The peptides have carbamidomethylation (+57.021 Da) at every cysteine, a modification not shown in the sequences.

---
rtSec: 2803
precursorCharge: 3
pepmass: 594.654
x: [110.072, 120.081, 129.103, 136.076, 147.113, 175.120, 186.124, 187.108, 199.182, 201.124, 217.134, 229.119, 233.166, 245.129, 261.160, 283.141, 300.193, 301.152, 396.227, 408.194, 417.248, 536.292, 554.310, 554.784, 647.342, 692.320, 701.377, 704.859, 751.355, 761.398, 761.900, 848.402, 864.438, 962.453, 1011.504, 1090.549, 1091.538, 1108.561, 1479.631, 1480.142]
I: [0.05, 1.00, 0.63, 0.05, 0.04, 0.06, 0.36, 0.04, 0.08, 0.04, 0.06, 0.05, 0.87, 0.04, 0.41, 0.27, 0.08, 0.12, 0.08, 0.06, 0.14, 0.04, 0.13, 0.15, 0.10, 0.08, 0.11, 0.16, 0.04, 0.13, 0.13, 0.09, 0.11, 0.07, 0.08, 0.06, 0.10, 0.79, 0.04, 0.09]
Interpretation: FLIN(+0.98)GKPFYFHGVNK
Assignment confidence: high, 99%
Modifications: deamidation on N4; Formula: C88H124N20O20; Monoisotopic mass: 1780.9301 Da; Protein match: Beta-glucuronidase (GUSB, P08236); Position in protein: 336-350
Interpreted peaks:
ion	m/z
imm(F)	120.08
a2	233.17
y9	1108.56
y1-H2O	129.10
b2	261.16
GK internal	186.12
y12²⁺	704.86
y9²⁺	554.78
y4	417.25
y5	554.31
b13²⁺ 13C	761.90
b13²⁺	761.40
N(+0.98)GK internal	301.15
y6	701.38
y7	864.44
y9-NH3	1091.54
y11²⁺	647.34
PFYFH internal	692.32
y8	1011.50
PFY internal	408.19
PF-CO internal	217.13
IN(+0.98) internal	229.12
imm(H)	110.07
imm(Y)	136.08
y1	147.11
IN(+0.98)-CO internal	201.12
PF internal	245.13

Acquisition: organism=Homo sapiens. Fragmentation mode: HCD.